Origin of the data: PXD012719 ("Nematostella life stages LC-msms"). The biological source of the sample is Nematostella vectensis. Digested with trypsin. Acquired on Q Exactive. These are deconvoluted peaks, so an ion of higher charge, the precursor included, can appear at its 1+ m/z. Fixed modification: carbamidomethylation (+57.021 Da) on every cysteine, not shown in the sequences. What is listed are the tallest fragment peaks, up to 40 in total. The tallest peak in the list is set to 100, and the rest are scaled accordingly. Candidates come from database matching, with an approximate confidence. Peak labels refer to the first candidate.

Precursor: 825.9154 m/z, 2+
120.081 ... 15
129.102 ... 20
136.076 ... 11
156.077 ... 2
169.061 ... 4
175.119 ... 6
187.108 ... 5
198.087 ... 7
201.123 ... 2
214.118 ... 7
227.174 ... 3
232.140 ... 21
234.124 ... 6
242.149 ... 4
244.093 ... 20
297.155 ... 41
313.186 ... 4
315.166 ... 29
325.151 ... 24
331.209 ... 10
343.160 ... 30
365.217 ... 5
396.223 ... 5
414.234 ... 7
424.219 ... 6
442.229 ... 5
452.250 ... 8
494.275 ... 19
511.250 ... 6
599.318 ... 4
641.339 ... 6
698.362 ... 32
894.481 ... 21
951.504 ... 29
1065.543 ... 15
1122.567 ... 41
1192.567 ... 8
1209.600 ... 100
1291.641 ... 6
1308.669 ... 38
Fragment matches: 120.081 imm. F, 136.076 imm. Y, 169.061 b2-H2O, 175.119 y1, 187.108 int(VS), 214.118 int(GGV), 232.140 y2, 244.093 b3, 313.186 int(GGVV), 315.166 a4, 325.151 b4-H2O, 331.209 y3, 343.160 b4, 414.234 a5, 424.219 b5-H2O, 442.229 b5, 494.275 y4, 511.250 b6-H2O, 641.339 y5, 698.362 y6, 894.481 y8, 951.504 y9, 1065.543 y10, 1122.567 y11, 1192.567 y12-NH3, 1209.600 y12, 1291.641 y13-NH3, 1308.669 y13
Call: EGGVVSGNGPVGFYVGR
Reliability: 99%
Modifications: none
Formula: C73H111N21O23
Monoisotopic mass: 1649.8162 Da
Precursor mass error: +0.0 ppm
Intensity explained: 83%
Backbone bonds with an ion: 13 of 16
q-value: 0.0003
Measured neutral mass: 1649.816 Da